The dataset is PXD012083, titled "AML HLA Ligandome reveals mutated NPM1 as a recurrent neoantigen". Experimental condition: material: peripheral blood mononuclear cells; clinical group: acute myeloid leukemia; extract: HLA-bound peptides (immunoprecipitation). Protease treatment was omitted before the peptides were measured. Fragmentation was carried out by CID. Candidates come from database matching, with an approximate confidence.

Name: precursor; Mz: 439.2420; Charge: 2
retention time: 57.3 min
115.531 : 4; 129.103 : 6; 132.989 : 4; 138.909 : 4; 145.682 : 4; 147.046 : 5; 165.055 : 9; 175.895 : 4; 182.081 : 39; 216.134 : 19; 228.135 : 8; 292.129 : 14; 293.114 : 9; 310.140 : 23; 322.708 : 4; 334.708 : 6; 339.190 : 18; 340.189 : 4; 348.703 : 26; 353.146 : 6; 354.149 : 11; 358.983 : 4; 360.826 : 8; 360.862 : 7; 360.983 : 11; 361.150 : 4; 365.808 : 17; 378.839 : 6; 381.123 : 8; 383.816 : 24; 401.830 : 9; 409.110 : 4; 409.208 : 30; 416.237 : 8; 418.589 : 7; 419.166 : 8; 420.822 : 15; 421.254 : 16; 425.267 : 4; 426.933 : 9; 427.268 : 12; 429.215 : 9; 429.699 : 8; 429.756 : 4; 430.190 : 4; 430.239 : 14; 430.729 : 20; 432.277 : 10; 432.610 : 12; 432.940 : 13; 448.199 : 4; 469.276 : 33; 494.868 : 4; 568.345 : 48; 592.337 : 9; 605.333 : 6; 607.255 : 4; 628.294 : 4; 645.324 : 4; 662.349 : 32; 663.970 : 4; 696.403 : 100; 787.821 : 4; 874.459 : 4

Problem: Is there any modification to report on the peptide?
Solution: Negative.

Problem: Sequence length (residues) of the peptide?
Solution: The peptide has 8 residues.

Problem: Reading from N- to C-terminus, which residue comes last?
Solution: Tyrosine, Y.

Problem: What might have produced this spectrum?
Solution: SKGPVVQY
Confidence: 98%

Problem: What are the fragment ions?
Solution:
ion	m/z
y1+	182.081
b2+	216.134
int VQ	228.135
y2-H2O+	292.129
y2-NH3+	293.114
y2+	310.140
b7-NH3++	340.189
b7++	348.703
y3+	409.208
precursor-H2O++	430.239
precursor-NH3++	430.729
b5+	469.276
b6+	568.345
y5+	605.333
y6-NH3+	645.324
y6+	662.349
b7+	696.403